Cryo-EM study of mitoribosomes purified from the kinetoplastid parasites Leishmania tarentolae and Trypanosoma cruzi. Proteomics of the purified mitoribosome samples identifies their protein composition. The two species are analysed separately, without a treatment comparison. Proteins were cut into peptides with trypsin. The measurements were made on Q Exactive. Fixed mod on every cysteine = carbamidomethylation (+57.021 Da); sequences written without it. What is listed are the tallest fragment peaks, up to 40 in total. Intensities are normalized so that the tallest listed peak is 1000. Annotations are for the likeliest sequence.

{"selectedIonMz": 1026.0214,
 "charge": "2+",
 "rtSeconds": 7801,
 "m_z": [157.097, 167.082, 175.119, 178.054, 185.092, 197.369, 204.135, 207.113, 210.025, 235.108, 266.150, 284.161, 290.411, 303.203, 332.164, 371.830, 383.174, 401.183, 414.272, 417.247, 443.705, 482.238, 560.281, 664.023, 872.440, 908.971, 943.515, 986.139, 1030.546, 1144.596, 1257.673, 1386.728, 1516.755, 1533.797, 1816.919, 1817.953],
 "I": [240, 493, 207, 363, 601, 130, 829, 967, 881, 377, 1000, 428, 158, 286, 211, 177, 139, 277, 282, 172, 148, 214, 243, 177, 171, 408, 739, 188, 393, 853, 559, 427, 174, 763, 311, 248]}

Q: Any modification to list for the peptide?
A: No, none.

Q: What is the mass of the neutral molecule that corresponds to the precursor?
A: In daltons, 2050.028, from (m/z − 1.00728) × 2.

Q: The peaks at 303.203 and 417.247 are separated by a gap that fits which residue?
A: The step is 114.044; asparagine (N) has residue mass 114.043 and matches it.

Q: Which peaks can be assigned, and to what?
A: y2 = 204.135, y3 = 303.203, y4 = 417.247, y8 = 943.515, y9 = 1030.546, y10 = 1144.596, y11 = 1257.673, y12 = 1386.728, y13 = 1533.797, y16 = 1816.919, y16^2 = 908.971, b2 = 235.108, b3 = 332.164, y13-NH3 = 1516.755, b4-H2O = 401.183, a2 = 207.113, internal VG = 157.097, internal PS-H2O = 167.082, internal PS = 185.092, internal PSV-H2O = 266.150, internal PSV = 284.161

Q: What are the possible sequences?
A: {"SFPSVFELNSPSRWNVGK": "99%"}

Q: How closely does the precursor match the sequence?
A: Expected m/z 1026.0209; deviation +0.5 ppm.

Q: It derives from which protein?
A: Uncharacterized protein (LtaPh_3008400, A0A640KT07, Leishmania tarentolae), residues 122 to 139.